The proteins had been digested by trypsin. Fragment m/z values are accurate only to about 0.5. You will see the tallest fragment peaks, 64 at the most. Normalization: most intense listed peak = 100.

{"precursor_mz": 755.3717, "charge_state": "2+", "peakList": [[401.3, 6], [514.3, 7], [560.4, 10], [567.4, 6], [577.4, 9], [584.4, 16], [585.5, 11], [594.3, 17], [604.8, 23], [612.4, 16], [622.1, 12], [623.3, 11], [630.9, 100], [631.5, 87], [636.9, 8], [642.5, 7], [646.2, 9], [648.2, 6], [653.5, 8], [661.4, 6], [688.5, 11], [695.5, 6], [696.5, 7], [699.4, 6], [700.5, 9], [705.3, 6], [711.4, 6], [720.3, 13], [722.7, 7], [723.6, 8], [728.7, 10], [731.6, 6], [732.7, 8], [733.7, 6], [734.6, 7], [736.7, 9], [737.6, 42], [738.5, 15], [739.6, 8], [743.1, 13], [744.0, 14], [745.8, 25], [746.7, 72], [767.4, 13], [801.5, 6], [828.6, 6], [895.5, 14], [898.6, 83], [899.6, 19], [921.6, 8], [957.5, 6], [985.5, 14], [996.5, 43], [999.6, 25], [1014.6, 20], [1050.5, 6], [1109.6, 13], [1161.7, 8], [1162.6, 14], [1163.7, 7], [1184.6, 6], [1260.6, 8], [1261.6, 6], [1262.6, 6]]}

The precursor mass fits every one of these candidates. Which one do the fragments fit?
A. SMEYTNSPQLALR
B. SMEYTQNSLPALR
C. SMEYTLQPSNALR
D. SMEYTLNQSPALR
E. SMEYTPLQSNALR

The answer is E, SMEYTPLQSNALR. Matched b and y fragment ions: 6 for A, 6 for B, 7 for C, 6 for D and 10 for E.

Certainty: confident, 99%
Assigned peaks: 401.3: y7^2, 560.4: y5, 584.4: a5, 594.3: b5-H2O, 612.4: b5, 688.5: y6, 746.7: prec-H2O^2, 801.5: y7, 898.6: y8, 899.6: y8+i, 999.6: y9, 1162.6: y10, 1163.7: y10+i